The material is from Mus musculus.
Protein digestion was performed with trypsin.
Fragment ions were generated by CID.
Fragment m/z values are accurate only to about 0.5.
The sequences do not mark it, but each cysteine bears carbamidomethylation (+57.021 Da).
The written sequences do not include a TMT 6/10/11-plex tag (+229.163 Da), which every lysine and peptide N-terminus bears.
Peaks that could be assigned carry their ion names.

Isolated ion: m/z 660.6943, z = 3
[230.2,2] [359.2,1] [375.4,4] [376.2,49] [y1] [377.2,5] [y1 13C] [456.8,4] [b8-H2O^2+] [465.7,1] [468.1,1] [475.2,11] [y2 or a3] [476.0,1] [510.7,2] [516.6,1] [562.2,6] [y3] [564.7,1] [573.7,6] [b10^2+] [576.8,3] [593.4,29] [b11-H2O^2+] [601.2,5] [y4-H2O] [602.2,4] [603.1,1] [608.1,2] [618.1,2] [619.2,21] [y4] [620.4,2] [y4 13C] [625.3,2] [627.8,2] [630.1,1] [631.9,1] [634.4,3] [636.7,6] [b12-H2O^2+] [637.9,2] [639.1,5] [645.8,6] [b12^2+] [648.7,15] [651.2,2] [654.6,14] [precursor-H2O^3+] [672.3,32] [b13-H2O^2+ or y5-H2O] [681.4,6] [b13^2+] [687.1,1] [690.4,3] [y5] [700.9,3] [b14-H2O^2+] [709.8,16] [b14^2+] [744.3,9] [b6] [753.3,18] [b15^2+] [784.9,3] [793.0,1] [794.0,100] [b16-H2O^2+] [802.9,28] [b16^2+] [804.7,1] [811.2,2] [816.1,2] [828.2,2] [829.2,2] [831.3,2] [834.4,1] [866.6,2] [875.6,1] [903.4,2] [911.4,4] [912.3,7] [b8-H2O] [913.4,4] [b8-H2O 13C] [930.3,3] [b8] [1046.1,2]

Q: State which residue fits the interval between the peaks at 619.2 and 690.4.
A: With a residue mass of 71.0, alanine (A) matches the gap of 71.2.

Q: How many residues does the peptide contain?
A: Peptide length = 17 residues.

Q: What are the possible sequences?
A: ASDLAGSVDTGSAGSVK
Conf.: 0.99